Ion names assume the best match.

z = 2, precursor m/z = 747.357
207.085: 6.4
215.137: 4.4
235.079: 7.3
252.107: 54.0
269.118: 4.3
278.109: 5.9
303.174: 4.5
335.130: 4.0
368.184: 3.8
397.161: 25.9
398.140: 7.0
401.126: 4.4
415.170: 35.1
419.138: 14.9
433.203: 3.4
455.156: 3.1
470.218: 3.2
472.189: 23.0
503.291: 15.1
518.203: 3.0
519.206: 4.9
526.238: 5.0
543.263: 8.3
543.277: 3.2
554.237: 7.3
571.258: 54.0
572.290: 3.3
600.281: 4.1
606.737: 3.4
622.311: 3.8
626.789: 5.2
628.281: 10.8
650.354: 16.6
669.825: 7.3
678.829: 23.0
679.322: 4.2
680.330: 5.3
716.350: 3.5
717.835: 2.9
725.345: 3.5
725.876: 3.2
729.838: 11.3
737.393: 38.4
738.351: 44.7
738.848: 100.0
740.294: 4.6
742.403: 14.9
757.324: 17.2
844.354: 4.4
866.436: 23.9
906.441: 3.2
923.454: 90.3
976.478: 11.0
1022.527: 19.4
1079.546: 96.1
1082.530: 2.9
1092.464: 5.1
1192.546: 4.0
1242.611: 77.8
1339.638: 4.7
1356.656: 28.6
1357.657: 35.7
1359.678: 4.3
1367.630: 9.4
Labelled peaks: 303.174 -> y2 | 503.291 -> y4 | 650.354 -> y5 | 737.393 -> y6 | 866.436 -> y7 | 923.454 -> y8 | 1022.527 -> y9 | 1079.546 -> y10 | 1242.611 -> y11 | 1356.656 -> y12 | 678.829 -> y12++ | 252.107 -> b2 | 415.170 -> b3 | 472.189 -> b4 | 571.258 -> b5 | 628.281 -> b6 | 757.324 -> b7 | 844.354 -> b8 | 1092.464 -> b10 | 906.441 -> y8-NH3 | 1339.638 -> y12-NH3 | 669.825 -> y12-H2O++ | 235.079 -> b2-NH3 | 397.161 -> b3-H2O | 398.140 -> b3-NH3 | 554.237 -> b5-NH3 | 740.294 -> b7-NH3 | 543.263 -> a5 | 738.351 -> precursor-H2O++ | 738.848 -> precursor-NH3++ | 1357.657 -> y12 iso1
Leading candidate: HNYGVGESFTVQR - 0.99
Molecular formula: C65H96N20O21
Matched intensity: 84%
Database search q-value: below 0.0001
Neutral mass: 1492.699 Da
Residues whose order the peaks leave open: Q12-R13

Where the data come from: This one is from Homo sapiens. Recorded for this sample: material: esophagogastric junction tissue. Cleaved with trypsin. Instrument = autoflex.